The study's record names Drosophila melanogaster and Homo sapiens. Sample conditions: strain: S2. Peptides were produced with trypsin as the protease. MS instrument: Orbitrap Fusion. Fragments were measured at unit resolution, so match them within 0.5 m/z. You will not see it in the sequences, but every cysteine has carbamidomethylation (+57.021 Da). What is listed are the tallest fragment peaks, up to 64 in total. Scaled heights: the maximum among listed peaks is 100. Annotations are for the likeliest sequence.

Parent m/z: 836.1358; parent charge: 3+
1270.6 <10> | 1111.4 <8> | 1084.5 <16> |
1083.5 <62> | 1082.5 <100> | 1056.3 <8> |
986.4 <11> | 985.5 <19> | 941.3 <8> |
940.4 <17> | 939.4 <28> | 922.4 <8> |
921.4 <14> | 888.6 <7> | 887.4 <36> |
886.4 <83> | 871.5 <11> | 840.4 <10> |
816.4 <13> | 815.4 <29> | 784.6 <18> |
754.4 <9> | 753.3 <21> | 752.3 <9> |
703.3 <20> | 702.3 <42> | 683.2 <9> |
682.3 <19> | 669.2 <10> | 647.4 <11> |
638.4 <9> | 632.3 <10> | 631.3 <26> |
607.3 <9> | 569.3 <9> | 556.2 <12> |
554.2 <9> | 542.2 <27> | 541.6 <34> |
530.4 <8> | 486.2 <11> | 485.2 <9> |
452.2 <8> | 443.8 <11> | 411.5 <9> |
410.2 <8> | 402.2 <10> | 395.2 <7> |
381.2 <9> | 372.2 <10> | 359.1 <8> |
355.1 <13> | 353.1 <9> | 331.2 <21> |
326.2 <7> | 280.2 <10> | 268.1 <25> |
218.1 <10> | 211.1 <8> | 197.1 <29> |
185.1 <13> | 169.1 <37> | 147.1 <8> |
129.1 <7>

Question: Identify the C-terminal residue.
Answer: Residue: lysine (K).

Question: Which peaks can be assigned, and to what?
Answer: 147.1 (y1 +K) | 218.1 (y2 +A) | 331.2 (y3 +L) | 402.2 (y4 +A) | 631.3 (y6 +TQ) | 702.3 (y7 +A) | 815.4 (y8 +L) | 886.4 (y9 +A) | 443.8 (y9^2) | 985.5 (y10 +V) | 1082.5 (y11 +P) | 541.6 (y11^2) | 607.3 (y12^2 +M) | 1270.6 (y13 +G) | 784.6 (y16^2 +PSI) | 359.1 (b3 +DKD) | 569.3 (b5 +PL) | 682.3 (b6 +L) | 753.3 (b7 +A) | 840.4 (b8 +S) | 939.4 (b9 +V) | 647.4 (b13^2) | 129.1 (y1-H2O) | 921.4 (b9-H2O) | 638.4 (b13-H2O^2) | 752.3 (b15-H2O^2) | 632.3 (y6+i) | 683.2 (b6+i) | 703.3 (y7+i) | 754.4 (b7+i) | 816.4 (y8+i) | 887.4 (y9+i) | 940.4 (b9+i) | 986.4 (y10+i) | 1083.5 (y11+i)

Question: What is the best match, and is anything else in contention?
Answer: DKDPLLASVPSIGMPVALATQALAK (prob. 99%)